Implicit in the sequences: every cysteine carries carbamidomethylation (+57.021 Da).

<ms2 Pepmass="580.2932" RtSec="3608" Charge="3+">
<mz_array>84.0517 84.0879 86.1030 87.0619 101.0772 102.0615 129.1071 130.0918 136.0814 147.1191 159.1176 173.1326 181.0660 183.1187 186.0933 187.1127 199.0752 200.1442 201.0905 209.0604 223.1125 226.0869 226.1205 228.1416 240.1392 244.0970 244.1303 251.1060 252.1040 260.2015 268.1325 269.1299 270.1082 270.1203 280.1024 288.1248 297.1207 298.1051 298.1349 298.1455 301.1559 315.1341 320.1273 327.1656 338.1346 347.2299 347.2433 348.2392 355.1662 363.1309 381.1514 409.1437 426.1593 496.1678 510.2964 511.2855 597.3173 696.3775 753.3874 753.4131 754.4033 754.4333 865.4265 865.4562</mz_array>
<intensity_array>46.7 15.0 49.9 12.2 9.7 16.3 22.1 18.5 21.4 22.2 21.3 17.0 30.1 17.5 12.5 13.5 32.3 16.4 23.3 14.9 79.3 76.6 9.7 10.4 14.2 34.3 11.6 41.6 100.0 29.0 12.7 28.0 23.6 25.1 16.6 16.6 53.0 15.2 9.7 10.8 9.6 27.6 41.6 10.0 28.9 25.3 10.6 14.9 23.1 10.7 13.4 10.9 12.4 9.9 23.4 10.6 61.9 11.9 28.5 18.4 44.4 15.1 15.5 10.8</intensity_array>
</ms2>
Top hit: ENAESVDLQGVSYSLK - 95% / ENAESVNLQGVSYSLK as its M+1 isotope - 5%
Different peptides fit this precursor.
Elemental formula: C74H119N19O29
Calculated mass: 1737.8421 Da
Matched intensity: 36%
Bond coverage: 9 of 15
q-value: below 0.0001
Order not shown by the fragments: E1-N2, E4-Q9
Annotation for the leading candidate:
- 130.0918: y1-NH3
- 147.1191: y1
- 226.0869: b2-H2O
- 226.1205: GVS-H2O internal
- 244.0970: b2
- 244.1303: GVS internal
- 260.2015: y2
- 270.1082: AES-H2O internal
- 288.1248: AES internal
- 297.1207: b3-H2O
- 298.1051: b3-NH3
- 315.1341: b3
- 320.1273: SYS-H2O internal
- 338.1346: SYS internal
- 347.2299: y3
- 426.1593: b4-H2O
- 510.2964: y4
- 597.3173: y5
- 696.3775: y6
- 753.4131: y7

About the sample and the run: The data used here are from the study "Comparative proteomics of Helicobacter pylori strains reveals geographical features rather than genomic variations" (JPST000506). Recorded for this sample: organism: Helicobacter pylori. Proteolytic enzyme: trypsin.